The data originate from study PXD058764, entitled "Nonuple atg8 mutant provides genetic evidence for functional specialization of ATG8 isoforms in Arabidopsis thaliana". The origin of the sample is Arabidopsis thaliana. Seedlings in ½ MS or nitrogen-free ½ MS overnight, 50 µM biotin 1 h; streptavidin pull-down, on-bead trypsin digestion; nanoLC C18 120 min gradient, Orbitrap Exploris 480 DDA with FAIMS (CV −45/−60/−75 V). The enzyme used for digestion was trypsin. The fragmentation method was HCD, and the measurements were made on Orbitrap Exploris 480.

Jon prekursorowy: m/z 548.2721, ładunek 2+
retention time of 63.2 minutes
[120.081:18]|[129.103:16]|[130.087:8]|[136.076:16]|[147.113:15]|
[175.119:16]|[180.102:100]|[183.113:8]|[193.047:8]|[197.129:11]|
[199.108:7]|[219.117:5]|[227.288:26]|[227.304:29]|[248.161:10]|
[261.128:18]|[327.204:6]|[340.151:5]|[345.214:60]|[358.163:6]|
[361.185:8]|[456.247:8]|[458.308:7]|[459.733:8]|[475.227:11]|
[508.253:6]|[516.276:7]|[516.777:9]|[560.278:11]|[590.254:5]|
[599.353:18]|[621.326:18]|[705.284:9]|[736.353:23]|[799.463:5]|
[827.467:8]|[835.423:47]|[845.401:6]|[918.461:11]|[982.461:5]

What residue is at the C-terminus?
K, lysine.

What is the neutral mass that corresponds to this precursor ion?
1094.530 Da, calculated as (m/z − 1.00728) × 2.

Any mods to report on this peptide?
Yes, it bears oxidation on M2.

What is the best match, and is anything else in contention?
LM[Oxidation]VDFEPTK (confidence 0.99)

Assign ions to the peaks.
mz,ion
147.113,y1+ +K
248.161,y2+ +T
345.214,y3+ +P
621.326,y5+ +FE
736.353,y6+ +D
835.423,y7+ +V
982.461,y8+ +M[Oxidation]
261.128,b2+ +LM[Oxidation]
475.227,b4+ +VD
129.103,y1-H2O+
130.087,y1-NH3+
327.204,y3-H2O+
456.247,y4-H2O+
918.461,y8-CH4SO+
197.129,b2-CH4SO+
516.276,p-CH4SO++
199.108,int. PT
120.081,F immonium
516.777,p-CH4SO++ isotope